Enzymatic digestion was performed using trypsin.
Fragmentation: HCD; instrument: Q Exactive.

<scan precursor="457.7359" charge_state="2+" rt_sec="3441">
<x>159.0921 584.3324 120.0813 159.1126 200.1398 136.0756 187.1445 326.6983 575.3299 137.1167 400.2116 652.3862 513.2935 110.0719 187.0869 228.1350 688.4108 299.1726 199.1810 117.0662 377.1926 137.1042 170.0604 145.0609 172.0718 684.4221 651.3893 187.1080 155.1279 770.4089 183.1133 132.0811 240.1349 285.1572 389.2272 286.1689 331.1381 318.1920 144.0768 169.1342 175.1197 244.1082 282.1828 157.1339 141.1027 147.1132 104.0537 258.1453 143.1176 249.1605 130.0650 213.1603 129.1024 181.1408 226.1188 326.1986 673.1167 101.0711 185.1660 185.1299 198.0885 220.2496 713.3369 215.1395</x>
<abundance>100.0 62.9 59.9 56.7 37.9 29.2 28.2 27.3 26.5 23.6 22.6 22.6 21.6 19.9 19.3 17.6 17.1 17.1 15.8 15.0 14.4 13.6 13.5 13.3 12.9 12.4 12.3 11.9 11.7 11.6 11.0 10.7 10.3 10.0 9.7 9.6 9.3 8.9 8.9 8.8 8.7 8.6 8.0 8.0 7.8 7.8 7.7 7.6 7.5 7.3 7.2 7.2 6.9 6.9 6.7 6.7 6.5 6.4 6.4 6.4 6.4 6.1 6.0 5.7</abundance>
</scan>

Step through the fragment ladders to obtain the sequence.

The precursor m/z of 457.7359 at charge 2+ translates to a neutral mass of 913.457 Da.

y ladder, starting at 19.018 for water plus a proton, read from the C-terminus:
y1 155.1279: +136.1101 = K(+8.01)
y2 286.1689: +131.0410 = M
y3 400.2116: +114.0427 = N
y4 513.2935: +113.0819 = L/I
y5 584.3324: +71.0389 = A
y6 770.4089: +186.0765 = W
Last y ion to whole peptide (MH+): 144.06 = maybe G + S; order not shown

b series, reading in from the N-terminus, initial value a proton (1.007):
b2 145.0609: +144.0536 = maybe G + S; order not shown
b3 331.1381: +186.0772 = W

That gives {144.0536}WALNMK(+8.01); these steps do not settle the rest. Each L may be isoleucine.

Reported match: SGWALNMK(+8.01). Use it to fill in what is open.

Gap 144.0536 -> SG (144.053)
The peptide's calculated mass is 913.457 Da.

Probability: 0.99
Fragment assignments:
155.1279	y1 +K(+8.01)
286.1689	y2 +M
400.2116	y3 +N
513.2935	y4 +L
584.3324	y5 +A
770.4089	y6 +W
145.0609	b2 +SG
331.1381	b3 +W
137.1167	y1-H2O
377.1926	y6-NH3^2
117.0662	a2
299.1726	int ALN
104.0537	immonium M
159.0921	immonium W